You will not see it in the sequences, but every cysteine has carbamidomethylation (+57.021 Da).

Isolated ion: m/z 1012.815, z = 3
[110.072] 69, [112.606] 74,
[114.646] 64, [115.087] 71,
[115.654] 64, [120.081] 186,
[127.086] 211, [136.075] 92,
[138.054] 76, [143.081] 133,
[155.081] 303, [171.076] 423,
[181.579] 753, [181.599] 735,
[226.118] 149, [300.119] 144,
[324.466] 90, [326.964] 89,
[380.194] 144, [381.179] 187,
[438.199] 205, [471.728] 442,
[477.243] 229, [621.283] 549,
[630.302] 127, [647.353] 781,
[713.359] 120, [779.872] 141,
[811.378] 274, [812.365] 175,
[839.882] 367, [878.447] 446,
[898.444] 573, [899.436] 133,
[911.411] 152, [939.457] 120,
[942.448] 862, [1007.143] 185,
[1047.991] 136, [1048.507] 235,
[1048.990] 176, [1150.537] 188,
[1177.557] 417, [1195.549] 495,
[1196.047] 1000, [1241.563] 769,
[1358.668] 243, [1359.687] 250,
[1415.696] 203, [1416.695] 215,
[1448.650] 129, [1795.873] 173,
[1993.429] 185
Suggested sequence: GLPGPPGAPGPQGFQGPPGEP[Oxidation]GEPGASGPM[Oxidation]GPR [0.20]; alternatively GLPGPPGAPGPQGFQGPPGEP[Oxidation]GEPGASGP[Oxidation]MGPR [0.05]; alternatively GLPGPPGAPGPQGFQGPPGEP[Oxidation]GEPGASGPMGP[Oxidation]R [0.05]
Too few site-determining ions to place the modification firmly.
Ions assigned, taking the likeliest candidate:
[110.072] 69 <n/a>, [112.606] 74 <n/a>,
[114.646] 64 <n/a>, [115.087] 71 <n/a>,
[115.654] 64 <n/a>, [120.081] 186 <immonium F>,
[127.086] 211 <n/a>, [136.075] 92 <n/a>,
[138.054] 76 <n/a>, [143.081] 133 <n/a>,
[155.081] 303 <n/a>, [171.076] 423 <n/a>,
[181.579] 753 <n/a>, [181.599] 735 <n/a>,
[226.118] 149 <int. PGA>, [300.119] 144 <int. GEP[Oxidation]>,
[324.466] 90 <n/a>, [326.964] 89 <n/a>,
[380.194] 144 <int. PGPQ>, [381.179] 187 <int. PPGE>,
[438.199] 205 <n/a>, [471.728] 442 <y10(2+)>,
[477.243] 229 <int. PGPPGA>, [621.283] 549 <y13(2+)>,
[630.302] 127 <y6>, [647.353] 781 <b8>,
[713.359] 120 <n/a>, [779.872] 141 <n/a>,
[811.378] 274 <y17(2+)>, [812.365] 175 <n/a>,
[839.882] 367 <y18(2+)>, [878.447] 446 <y10-64>,
[898.444] 573 <n/a>, [899.436] 133 <n/a>,
[911.411] 152 <n/a>, [939.457] 120 <n/a>,
[942.448] 862 <y10>, [1007.143] 185 <precursor-17(3+)>,
[1047.991] 136 <n/a>, [1048.507] 235 <n/a>,
[1048.990] 176 <n/a>, [1150.537] 188 <n/a>,
[1177.557] 417 <y13-64>, [1195.549] 495 <y25(2+)>,
[1196.047] 1000 <y25(2+) isotope>, [1241.563] 769 <y13>,
[1358.668] 243 <n/a>, [1359.687] 250 <n/a>,
[1415.696] 203 <b16>, [1416.695] 215 <b16 isotope>,
[1448.650] 129 <n/a>, [1795.873] 173 <b20>,
[1993.429] 185 <n/a>

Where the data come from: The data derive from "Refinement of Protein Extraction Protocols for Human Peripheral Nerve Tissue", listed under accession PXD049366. organism=Homo sapiens. Sample details: material: sural nerve tissue, fresh frozen; extract: 8 M urea, Bioruptor sonication. The digestion used trypsin. Spectra from Orbitrap Eclipse, fragmentation method HCD.